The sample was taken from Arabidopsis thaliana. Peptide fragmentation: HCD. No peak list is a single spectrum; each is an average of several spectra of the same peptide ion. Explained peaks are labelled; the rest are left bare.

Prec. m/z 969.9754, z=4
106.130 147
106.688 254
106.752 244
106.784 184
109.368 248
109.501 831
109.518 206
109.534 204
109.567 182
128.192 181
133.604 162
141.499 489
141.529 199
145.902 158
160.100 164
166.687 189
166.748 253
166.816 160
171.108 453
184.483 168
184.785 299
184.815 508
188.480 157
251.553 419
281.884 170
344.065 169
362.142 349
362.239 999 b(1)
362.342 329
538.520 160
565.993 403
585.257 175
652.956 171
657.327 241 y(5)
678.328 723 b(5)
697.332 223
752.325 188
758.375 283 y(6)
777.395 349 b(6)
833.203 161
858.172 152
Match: (+304.21)-GGSGDVPPYDMGNNMPLTIGALASNLSNATPEQQR (confidence 0.60)